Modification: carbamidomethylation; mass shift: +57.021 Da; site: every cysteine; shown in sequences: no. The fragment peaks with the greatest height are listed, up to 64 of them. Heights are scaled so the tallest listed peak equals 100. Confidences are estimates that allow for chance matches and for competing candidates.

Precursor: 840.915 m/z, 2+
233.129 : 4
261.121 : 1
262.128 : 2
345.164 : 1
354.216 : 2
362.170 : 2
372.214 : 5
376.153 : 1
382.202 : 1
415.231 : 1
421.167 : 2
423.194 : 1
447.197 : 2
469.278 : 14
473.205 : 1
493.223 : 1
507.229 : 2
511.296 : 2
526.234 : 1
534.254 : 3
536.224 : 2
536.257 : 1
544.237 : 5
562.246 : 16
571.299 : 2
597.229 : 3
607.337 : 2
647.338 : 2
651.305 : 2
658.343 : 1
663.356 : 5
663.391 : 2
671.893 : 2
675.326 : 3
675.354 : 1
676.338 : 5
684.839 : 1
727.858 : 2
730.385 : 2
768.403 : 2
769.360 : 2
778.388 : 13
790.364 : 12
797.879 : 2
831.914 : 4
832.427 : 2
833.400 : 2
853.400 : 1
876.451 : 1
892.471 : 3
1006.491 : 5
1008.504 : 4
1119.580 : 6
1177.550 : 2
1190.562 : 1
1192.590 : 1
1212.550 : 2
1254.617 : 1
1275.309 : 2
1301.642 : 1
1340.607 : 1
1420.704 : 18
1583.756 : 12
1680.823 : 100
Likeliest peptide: PYTEALDIDGHPQPK
Estimated probability: 99%
Other candidates: none in contention
Formula: C75H113N19O25
Calculated mass: 1679.8155 Da
Share of listed intensity explained: 73%
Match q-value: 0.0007
Organism: Flavobacterium johnsoniae
Observed mass: 1679.815 Da
Assigned peaks:
233.129  a2
261.121  b2
362.170  b3
469.278  y4
473.205  b4-H2O
534.254  a5
544.237  b5-H2O
562.246  b5
647.338  a6
663.356  y6
675.326  b6
778.388  y7
790.364  b7
831.914  precursor-H2O²⁺
1006.491  y9
1119.580  y10
1212.550  b11
1301.642  y12-H2O
1420.704  y13
1583.756  y14
1680.823  precursor

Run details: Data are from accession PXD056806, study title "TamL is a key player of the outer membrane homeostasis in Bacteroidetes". The biological material was derived from Flavobacterium johnsoniae. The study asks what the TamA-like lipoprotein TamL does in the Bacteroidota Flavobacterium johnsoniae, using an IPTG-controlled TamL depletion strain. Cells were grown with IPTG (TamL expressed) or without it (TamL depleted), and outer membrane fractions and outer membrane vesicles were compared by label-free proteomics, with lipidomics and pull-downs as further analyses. The sample: medium: CYE medium. The proteins underwent trypsin digestion. The spectra were recorded on timsTOF Pro.